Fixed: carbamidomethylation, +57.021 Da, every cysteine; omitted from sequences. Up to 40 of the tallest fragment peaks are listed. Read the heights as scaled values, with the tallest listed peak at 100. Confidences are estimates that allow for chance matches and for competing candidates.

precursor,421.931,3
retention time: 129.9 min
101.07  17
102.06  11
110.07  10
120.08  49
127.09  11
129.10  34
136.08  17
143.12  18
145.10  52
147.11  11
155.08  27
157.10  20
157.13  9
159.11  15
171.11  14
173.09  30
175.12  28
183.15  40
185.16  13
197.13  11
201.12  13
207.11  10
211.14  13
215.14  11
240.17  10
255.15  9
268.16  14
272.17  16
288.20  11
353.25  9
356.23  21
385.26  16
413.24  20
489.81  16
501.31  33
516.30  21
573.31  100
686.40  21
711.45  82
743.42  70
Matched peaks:
* 175.12 = y1 +R
* 501.31 = y4 +PTK
* 711.45 = y6 +PL
* 356.23 = y6^2
* 489.81 = y9^2 +GPI
* 173.09 = b2 +TA
* 155.08 = b2-H2O
* 268.16 = b3-H2O
* 145.10 = a2
Suggested sequence: TAIGPIPLPTKR
Reliability: 85%
Runners-up: nothing close
Modified residues: none
Elemental formula: C58H102N16O15
Monoisotopic mass: 1262.7711 Da
Matched intensity: 32%
Cleavages seen: 5 of 11
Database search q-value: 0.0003
Neutral mass: 1262.771 Da
Cleavage: one end was not made by the enzyme
Residues the ladder does not order: T1-A2, G4-I6, P7-L8, P9-K11

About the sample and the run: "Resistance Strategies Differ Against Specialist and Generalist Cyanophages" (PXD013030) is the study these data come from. The sample: organism: Synechococcus; treatment: cyanophage infection. Proteins were proteolysed with trypsin. The instrument was Q Exactive, and the fragmentation method was HCD.